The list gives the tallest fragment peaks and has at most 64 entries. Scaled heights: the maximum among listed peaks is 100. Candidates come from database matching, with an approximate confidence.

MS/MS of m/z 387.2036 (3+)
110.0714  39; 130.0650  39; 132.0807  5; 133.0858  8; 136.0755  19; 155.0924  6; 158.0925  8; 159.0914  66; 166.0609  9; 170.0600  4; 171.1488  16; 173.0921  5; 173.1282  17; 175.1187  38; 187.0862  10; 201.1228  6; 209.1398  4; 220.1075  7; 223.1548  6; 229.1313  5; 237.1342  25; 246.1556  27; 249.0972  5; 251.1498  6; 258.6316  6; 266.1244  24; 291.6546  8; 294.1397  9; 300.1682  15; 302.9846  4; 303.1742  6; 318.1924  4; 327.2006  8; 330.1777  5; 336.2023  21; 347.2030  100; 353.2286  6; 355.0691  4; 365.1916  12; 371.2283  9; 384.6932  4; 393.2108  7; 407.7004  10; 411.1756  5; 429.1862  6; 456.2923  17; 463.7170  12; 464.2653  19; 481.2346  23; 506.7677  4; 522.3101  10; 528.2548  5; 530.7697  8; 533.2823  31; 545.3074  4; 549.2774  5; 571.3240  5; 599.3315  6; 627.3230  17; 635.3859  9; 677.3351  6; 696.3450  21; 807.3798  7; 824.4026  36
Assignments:
110.07 H immonium
136.08 Y immonium
158.09 y1-NH3
159.09 W immonium
171.15 a2
173.09 int(TA)
175.12 y1
209.14 int(VH-CO)
229.13 y2-NH3
237.13 int(VH)
246.16 y2
258.63 y4-NH3^2
266.12 int(HQ)
318.19 b3-H2O
330.18 y3-NH3
336.20 b3
347.20 y3
365.19 int(VHQ)
429.19 int(HQY)
464.27 b4
481.23 y7^2
528.25 int(VHQY)
530.77 y8^2
533.28 y4
599.33 a5
627.32 b5
696.35 y5
807.38 y6-NH3
824.40 y6
Peptide call: VVHQYWTAR, very strong, 99%
Mods: none
Mass error: -3.8 ppm
Protein: Gamma-tubulin complex component 5 (TUBGCP5, Q96RT8)
Protein positions: 220-228
Residues the ladder does not order: none

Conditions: Sample from Homo sapiens. The technique used to fragment the peptides was HCD.